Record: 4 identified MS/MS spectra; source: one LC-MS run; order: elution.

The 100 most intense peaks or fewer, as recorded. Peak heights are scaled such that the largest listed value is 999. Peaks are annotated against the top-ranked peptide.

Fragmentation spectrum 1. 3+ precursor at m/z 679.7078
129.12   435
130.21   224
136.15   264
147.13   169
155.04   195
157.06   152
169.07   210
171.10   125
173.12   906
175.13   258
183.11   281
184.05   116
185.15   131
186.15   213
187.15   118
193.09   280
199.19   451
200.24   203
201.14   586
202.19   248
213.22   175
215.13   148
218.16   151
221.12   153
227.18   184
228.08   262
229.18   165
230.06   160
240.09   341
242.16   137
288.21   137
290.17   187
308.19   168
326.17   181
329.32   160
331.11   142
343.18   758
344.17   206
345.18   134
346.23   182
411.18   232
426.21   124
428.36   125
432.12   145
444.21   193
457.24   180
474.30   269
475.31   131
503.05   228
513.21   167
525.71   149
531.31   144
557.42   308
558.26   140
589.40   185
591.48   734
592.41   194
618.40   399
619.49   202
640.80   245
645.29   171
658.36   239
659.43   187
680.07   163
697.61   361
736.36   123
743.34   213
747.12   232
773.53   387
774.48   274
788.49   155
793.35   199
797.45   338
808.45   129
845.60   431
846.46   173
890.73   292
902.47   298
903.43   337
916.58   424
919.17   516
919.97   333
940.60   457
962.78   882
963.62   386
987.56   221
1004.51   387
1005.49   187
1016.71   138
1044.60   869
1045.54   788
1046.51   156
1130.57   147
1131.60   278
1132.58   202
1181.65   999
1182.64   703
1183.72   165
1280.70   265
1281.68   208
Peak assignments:
- 173.12: a2+
- 175.13: y1+
- 183.11: b2-H2O+
- 201.14: b2+
- 288.21: y2+
- 426.21: b5-H2O+
- 444.21: b5+
- 474.30: y4+
- 591.48: y13++
- 618.40: y6+
- 619.49: y6+ iso1
- 640.80: y14++
- 697.61: y15++
- 747.12: y16++
- 773.53: b18-H2O++
- 788.49: y8+
- 797.45: y17++
- 845.60: y9+
- 846.46: y9+ iso1
- 890.73: y19++
- 916.58: y10+
- 919.17: y20++
- 962.78: y21++
- 987.56: y11+
- 1044.60: y12+
- 1181.65: y13+
- 1182.64: y13+ iso1
- 1280.70: y14+
- 1281.68: y14+ iso1
Ranking: {"LSGGETVLVHGAAGGIGSSVLR": "99%"}
Mass error: +0.1 ppm | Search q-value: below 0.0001 | Protein: NADPH quinone oxidoreductase FadB4 (fadB4, I7FI49) | Organism: Mycolicibacterium smegmatis | Neutral mass: 2036.102 Da

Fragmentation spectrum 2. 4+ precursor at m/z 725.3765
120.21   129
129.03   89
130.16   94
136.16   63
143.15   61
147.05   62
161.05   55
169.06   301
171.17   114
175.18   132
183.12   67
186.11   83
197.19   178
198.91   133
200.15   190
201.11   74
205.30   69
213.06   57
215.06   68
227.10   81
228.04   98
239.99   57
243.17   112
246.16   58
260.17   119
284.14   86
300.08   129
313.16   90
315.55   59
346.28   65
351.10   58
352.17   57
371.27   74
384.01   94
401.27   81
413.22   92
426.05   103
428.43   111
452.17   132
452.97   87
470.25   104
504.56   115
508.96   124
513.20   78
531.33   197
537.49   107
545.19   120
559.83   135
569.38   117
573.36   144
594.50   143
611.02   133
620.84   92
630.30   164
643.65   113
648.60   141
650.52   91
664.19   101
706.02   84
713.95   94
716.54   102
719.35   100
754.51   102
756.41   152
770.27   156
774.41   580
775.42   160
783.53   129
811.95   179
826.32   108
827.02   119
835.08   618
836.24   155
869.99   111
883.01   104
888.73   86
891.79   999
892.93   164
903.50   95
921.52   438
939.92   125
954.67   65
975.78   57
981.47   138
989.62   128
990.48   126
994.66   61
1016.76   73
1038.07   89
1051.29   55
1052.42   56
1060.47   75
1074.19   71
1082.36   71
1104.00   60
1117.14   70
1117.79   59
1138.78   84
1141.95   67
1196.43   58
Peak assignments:
- 120.21: Imm-F
- 129.03: b2+
- 147.05: y1+
- 243.17: y2-NH3+
- 260.17: y2+
- 313.16: b4-H2O+ or y3-H2O+
- 531.33: y5+
- 630.30: y6+
- 713.95: b14++
- 756.41: y8-H2O+
- 770.27: b15++
- 774.41: y8+
- 775.42: y8+ iso1
- 835.08: b16++
- 891.79: b17++
- 903.50: y9-H2O+
- 921.52: y9+
- 939.92: b18++
- 989.62: b19++
- 1117.79: y11+
Ranking: {"AGTTVSHKDKDGNDIELPVFGSVAEAIK": "98%"}
Mass error: -0.1 ppm | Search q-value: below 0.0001 | Protein: Succinate--CoA ligase [ADP-forming] subunit alpha (sucD, A0R3M3) | Organism: Mycolicibacterium smegmatis | Neutral mass: 2897.477 Da

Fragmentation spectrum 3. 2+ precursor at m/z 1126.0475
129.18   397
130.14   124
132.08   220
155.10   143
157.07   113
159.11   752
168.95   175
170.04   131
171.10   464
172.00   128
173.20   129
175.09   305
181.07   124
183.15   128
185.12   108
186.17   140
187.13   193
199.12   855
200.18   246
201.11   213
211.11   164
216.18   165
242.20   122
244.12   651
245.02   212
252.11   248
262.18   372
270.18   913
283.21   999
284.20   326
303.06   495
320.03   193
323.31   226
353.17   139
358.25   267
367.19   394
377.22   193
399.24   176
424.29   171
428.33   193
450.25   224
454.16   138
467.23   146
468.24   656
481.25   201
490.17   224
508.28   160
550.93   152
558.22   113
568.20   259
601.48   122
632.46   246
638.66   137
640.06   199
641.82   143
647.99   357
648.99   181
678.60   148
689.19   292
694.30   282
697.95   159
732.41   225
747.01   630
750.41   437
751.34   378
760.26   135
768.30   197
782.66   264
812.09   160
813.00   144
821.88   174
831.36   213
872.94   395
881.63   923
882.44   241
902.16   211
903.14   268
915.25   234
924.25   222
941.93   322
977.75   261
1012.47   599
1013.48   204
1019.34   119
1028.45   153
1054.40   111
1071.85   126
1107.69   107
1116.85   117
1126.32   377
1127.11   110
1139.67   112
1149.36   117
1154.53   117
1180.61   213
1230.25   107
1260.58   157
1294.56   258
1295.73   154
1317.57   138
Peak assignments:
- 159.11: Imm-W
- 171.10: a2+
- 181.07: b2-H2O+
- 199.12: b2+
- 242.20: a3+
- 252.11: b3-H2O+
- 270.18: b3+
- 320.03: y2+
- 367.19: b4+
- 377.22: y3+
- 450.25: b5-H2O+
- 468.24: b5+
- 490.17: y4+
- 732.41: b8-H2O+
- 750.41: b8+
- 881.63: b18++
Ranking: {"TPAPTPGKPPQGSTSIEDIGWD": "90%"}
Mass error: +0.0 ppm | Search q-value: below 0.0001 | Protein: Alpha-methylacyl-CoA racemase (far, I7G8P8) | Organism: Mycolicibacterium smegmatis | Neutral mass: 2250.080 Da

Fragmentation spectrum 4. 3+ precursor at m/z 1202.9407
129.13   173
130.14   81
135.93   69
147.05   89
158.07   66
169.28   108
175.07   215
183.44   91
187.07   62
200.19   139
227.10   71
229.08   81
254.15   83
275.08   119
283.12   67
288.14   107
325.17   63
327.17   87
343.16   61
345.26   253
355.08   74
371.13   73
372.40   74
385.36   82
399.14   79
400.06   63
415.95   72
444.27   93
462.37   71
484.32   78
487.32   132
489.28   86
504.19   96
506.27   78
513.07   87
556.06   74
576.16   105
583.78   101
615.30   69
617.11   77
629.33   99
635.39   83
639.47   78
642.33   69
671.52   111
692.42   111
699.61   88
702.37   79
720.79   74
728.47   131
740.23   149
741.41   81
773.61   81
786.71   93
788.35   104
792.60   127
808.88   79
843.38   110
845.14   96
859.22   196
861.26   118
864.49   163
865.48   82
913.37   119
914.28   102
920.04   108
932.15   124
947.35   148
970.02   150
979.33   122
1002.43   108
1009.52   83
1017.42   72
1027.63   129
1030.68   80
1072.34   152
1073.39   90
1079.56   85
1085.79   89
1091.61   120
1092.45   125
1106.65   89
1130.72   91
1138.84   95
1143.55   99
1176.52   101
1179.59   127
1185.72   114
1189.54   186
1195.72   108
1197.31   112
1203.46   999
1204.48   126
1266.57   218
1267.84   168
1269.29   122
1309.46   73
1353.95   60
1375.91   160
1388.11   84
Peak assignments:
- 135.93: Imm-Y
- 158.07: y1-NH3+
- 175.07: y1+
- 187.07: b2+
- 288.14: y2+
- 345.26: y3+
- 355.08: b4-H2O+
- 845.14: b16++
- 859.22: b9+
- 970.02: b18++
- 1091.61: y10+
- 1309.46: b24++
Ranking: {"GEGEGTAKEPDLIYIDLHLVHEVTSPQAFDGLR": "90%"}
Mass error: +0.0 ppm | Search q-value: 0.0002 | Protein: 3-isopropylmalate dehydratase large subunit (leuC, A0QUY9) | Organism: Mycolicibacterium smegmatis | Neutral mass: 3605.800 Da

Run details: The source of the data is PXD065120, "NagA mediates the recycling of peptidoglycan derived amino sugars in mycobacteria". The sample originates from Mycolicibacterium smegmatis. Sample details: material: whole cells; medium: Middlebrook 7H9; time: mid-exponential phase (OD600 0.8); genotype: nagA deletion mutant. The digestion used trypsin. Recorded on Orbitrap Fusion. Fragment masses are of low resolution, good to about 0.5 m/z.